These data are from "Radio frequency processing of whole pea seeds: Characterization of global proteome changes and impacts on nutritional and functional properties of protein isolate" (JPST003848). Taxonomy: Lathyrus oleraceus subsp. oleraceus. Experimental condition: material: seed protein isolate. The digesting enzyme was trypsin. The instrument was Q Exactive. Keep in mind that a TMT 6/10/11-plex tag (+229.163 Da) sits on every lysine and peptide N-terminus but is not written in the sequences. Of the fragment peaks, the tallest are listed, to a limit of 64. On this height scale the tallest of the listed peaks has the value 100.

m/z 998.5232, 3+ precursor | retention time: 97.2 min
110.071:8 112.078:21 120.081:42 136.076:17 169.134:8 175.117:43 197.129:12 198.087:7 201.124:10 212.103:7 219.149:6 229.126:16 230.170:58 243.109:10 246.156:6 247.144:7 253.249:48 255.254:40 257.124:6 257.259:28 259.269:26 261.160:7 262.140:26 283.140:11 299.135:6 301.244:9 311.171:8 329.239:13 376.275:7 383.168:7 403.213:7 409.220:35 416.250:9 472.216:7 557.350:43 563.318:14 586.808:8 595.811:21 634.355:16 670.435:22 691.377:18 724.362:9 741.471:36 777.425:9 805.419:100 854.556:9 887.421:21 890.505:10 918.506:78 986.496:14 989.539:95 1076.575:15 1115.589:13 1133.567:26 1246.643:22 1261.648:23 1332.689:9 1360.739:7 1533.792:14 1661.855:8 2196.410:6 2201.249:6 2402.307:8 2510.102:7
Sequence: WFAGNLASGGAAGASSLLFVYSLDYAR
Certainty: 99%
Mods: only the fixed ones
Precursor error: +6.4 ppm
Bond coverage: 19 of 26
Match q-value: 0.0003
Residues the ladder does not order: G9-A11, G13-A14, S15-L17, S22-D24
Peak labels: [(175.12, "y1"), (246.16, "y2"), (409.22, "y3"), (724.36, "y6"), (887.42, "y7"), (986.50, "y8"), (1133.57, "y9"), (1246.64, "y10"), (1533.79, "y13"), (1661.86, "y15"), (416.25, "b1"), (563.32, "b2"), (634.36, "b3"), (691.38, "b4"), (805.42, "b5"), (918.51, "b6"), (989.54, "b7"), (1076.58, "b8"), (1261.65, "b11"), (1332.69, "b12"), (229.13, "y2-NH3"), (1115.59, "b9-H2O"), (777.43, "a5"), (890.51, "a6"), (201.12, "int(SL)"), (219.15, "int(FV-CO)"), (243.11, "int(AGN)"), (247.14, "int(FV)"), (257.12, "int(GGAA)"), (261.16, "int(LF)"), (120.08, "F immonium"), (136.08, "Y immonium"), (230.17, "cleaved tag")]